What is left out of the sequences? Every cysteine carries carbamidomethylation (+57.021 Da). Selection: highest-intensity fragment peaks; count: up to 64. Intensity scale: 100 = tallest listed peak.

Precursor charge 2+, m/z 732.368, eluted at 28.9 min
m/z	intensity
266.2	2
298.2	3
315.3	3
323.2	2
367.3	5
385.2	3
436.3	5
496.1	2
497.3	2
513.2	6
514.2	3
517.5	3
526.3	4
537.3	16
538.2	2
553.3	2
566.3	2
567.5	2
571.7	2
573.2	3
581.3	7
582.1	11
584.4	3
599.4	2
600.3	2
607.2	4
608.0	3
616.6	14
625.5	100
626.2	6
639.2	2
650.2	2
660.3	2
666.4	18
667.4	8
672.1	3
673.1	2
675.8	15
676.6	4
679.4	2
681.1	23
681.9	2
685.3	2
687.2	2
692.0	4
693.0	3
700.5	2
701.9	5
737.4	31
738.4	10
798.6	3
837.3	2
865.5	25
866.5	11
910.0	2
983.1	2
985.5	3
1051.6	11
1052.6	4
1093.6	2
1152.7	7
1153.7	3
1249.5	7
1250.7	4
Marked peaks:
- 385.2: a(4)
- 436.3: y(3)
- 526.3: y(8)^2+
- 537.3: y(4)
- 538.2: y(4) 13C
- 581.3: b(5)-H2O
- 599.4: b(5)
- 616.6: y(10)-H2O^2+
- 625.5: y(10)^2+
- 666.4: y(5)
- 667.4: y(5) 13C
- 675.8: y(11)^2+
- 737.4: y(6)
- 738.4: y(6) 13C
- 798.6: b(7)
- 865.5: y(7)
- 866.5: y(7) 13C
- 1051.6: y(8)
- 1052.6: y(8) 13C
- 1152.7: y(9)
- 1153.7: y(9) 13C
Sequence: LTPTWKAETTCR
Assignment confidence: almost certain, 99%
Formula: C63H102N18O20S; Monoisotopic mass: 1462.7238 Da; Matched intensity: 67%; Bond coverage: 9 of 11; Measured neutral mass: 1462.721 Da; Residues whose order the peaks leave open: T10-R12

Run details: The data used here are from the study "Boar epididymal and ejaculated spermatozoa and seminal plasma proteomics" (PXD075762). Sample source (organism): Sus scrofa domesticus. Experimental condition: strain: Pietrain; material: epididymal spermatozoa; health: mature fertile; fraction: gel band 18; extract: SDS extraction, SDS-PAGE in-gel tryptic digest. Peptides were generated by digestion with trypsin. Acquired on LTQ Orbitrap Velos with CID. Fragment tolerance: 0.5 m/z.